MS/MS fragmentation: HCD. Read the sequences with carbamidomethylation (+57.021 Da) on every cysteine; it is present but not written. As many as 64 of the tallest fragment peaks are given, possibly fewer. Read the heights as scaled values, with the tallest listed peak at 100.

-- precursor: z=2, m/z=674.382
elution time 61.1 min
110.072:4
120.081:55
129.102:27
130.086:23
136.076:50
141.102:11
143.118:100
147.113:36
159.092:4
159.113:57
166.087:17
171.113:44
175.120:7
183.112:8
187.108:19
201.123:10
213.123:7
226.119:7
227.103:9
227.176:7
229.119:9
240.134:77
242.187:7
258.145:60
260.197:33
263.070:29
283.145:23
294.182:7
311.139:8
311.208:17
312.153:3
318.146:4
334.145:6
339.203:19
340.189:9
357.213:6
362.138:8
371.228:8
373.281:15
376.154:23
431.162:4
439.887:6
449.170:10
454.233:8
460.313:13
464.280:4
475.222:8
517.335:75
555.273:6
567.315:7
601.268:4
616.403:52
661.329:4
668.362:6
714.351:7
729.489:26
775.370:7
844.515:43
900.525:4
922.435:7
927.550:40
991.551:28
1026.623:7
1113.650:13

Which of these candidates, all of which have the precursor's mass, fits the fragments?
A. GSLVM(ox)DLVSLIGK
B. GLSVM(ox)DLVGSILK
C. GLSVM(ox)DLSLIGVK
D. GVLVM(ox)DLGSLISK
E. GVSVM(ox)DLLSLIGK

B, that is, GLSVM(ox)DLVGSILK. Ion types: b and y; matched: 8 for A, 12 for B, 8 for C, 2 for D and 2 for E.

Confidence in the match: high
Peak assignments:
m/z 147.113: y1
m/z 260.197: y2
m/z 373.281: y3
m/z 460.313: y4
m/z 517.335: y5
m/z 616.403: y6
m/z 729.489: y7
m/z 844.515: y8
m/z 991.551: y9
m/z 171.113: b2
m/z 258.145: b3
m/z 357.213: b4
m/z 129.102: y1-H2O
m/z 130.086: y1-NH3
m/z 242.187: y2-H2O
m/z 927.550: y9-CH4SO
m/z 1026.623: y10-CH4SO
m/z 1113.650: y11-CH4SO
m/z 240.134: b3-H2O
m/z 339.203: b4-H2O
m/z 555.273: b6-CH4SO
m/z 601.268: b6-H2O
m/z 668.362: b7-CH4SO
m/z 714.351: b7-H2O
m/z 143.118: a2
m/z 159.113: internal-SV-CO
m/z 183.112: internal-LS-H2O
m/z 187.108: internal-SV
m/z 201.123: internal-LS
m/z 227.176: internal-IL
m/z 229.119: internal-DL
m/z 263.070: internal-M(ox)D
m/z 334.145: internal-SVM(ox)
m/z 362.138: internal-VM(ox)D
m/z 371.228: internal-GSIL
m/z 376.154: internal-M(ox)DL
m/z 449.170: internal-SVM(ox)D
m/z 475.222: internal-VM(ox)DL